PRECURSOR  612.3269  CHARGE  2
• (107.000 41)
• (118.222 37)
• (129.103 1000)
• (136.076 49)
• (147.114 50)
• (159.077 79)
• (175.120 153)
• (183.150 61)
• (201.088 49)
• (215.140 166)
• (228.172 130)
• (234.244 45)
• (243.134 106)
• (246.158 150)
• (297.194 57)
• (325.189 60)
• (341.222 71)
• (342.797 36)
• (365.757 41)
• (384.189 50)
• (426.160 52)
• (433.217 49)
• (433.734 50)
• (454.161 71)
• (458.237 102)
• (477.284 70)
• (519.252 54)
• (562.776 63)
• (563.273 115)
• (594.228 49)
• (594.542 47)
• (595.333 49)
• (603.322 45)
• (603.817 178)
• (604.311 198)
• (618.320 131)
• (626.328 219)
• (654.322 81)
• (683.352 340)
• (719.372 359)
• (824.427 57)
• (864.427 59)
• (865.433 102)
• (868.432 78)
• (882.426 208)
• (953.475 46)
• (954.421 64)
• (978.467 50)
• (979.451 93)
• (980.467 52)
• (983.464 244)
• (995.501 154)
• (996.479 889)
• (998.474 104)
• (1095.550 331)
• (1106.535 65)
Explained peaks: 175.120 [y1], 519.252 [y4], 618.320 [y5], 719.372 [y6], 996.479 [y8], 1095.550 [y9], 228.172 [b2], 864.427 [y7-H2O], 978.467 [y8-H2O], 979.451 [y8-NH3], 325.189 [b3-NH3], 603.322 [precursor-H2O++], 603.817 [precursor-NH3++], 136.076 [Y immonium]
Peptide call: KVNYTVENTR
ID confidence: secure
Mods: none; Elemental formula: C52H86N16O18; Matched intensity: 35%; Backbone bonds with an ion: 6 of 9; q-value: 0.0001; Order not shown by the fragments: N3-Y4, E7-T9
Probably co-isolated: LEDGQGPAPDAR (2+, m/z 613.30): 243.134 [b2], 246.158 [y2], 458.237 [y4], 626.328 [y6], 683.352 [y7], 868.432 [y9], 983.464 [y10]

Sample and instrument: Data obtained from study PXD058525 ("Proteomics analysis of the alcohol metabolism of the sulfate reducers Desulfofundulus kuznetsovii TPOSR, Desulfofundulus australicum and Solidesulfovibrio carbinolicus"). Experimental condition: material: cells; genotype: wild type; treatment: electron donor: methanol; dose: 20 mM; medium: sulfate basal medium with cobalt and vitamin B12; time: mid-exponential phase. The protease here was trypsin. Which instrument and fragmentation? Orbitrap Exploris 480 and HCD.